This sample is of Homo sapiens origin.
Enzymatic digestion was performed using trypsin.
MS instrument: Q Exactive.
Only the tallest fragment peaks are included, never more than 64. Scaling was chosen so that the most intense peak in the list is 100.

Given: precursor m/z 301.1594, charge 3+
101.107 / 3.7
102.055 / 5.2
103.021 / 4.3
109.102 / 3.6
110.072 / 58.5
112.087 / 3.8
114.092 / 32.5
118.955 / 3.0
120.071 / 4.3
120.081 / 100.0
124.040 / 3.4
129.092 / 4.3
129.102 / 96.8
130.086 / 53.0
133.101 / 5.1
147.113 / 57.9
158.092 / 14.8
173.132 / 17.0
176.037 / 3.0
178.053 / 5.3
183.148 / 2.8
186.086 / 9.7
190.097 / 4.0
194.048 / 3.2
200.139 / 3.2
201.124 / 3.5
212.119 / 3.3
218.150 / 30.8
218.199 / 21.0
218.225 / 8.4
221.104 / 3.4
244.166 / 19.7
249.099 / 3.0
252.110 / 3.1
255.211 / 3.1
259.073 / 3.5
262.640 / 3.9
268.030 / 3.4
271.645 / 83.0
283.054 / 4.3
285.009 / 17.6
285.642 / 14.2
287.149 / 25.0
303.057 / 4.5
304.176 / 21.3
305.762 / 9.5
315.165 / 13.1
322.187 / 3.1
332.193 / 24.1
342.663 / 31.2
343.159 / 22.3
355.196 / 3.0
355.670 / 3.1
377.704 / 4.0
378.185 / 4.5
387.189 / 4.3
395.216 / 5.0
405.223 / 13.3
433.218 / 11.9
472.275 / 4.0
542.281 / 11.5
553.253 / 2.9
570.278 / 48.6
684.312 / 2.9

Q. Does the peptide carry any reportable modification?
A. None.

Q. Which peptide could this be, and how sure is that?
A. FREHNAK
Certainty: high, 99%

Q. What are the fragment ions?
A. 147.113 = y1, 218.150 = y2, 332.193 = y3, 377.704 = y6++, 304.176 = b2, 433.218 = b3, 570.278 = b4, 285.642 = b4++, 684.312 = b5, 342.663 = b5++, 378.185 = b6++, 129.102 = y1-H2O, 130.086 = y1-NH3, 200.139 = y2-H2O, 201.124 = y2-NH3, 315.165 = y3-NH3, 287.149 = b2-NH3, 553.253 = b4-NH3, 405.223 = a3, 542.281 = a4, 158.092 = internal-NA-CO, 186.086 = internal-NA, 252.110 = internal-HN, 101.107 = imm. K, 102.055 = imm. E, 110.072 = imm. H, 112.087 = imm. R-NH3, 120.081 = imm. F

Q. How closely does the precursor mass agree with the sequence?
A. theoretical_mz=301.1595; error=-0.3 ppm.